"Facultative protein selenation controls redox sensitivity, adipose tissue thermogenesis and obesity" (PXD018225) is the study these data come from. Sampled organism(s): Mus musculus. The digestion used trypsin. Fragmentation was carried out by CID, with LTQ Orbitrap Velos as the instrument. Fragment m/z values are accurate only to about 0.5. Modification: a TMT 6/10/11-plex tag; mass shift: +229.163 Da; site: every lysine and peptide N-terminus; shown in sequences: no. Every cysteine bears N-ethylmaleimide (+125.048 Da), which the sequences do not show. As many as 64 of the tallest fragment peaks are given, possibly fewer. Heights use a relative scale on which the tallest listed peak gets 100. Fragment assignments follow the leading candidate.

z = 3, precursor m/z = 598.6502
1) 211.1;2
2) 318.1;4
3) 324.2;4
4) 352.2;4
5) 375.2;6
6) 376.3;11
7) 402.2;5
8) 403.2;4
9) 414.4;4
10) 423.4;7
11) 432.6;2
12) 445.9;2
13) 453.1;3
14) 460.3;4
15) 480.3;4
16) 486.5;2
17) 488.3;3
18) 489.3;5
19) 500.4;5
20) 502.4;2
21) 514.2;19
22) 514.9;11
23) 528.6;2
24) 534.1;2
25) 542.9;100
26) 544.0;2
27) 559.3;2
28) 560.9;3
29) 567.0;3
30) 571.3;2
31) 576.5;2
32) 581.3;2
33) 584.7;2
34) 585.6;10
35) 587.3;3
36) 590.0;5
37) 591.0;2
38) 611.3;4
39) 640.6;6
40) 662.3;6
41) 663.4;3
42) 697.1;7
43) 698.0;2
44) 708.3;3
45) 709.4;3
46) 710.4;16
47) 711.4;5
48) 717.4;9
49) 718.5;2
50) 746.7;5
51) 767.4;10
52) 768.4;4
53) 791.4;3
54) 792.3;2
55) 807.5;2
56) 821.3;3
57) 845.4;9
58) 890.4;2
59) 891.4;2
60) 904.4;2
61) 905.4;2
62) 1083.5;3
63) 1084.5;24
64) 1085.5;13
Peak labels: 402.2 -> y3, 890.4 -> y6, 502.4 -> y7++, 791.4 -> b5, 904.4 -> b6
Peptide call: GMPFELCFLVQR, 0.90
PTMs: only the fixed ones
Calculated monoisotopic mass: 1792.9207 Da
Explained intensity: 4%
Bonds covered: 3 of 11
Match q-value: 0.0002
Taxon: Mus musculus
Precursor neutral mass: 1792.929 Da
Residues the ladder does not order: G1-E5, C7-L9, V10-R12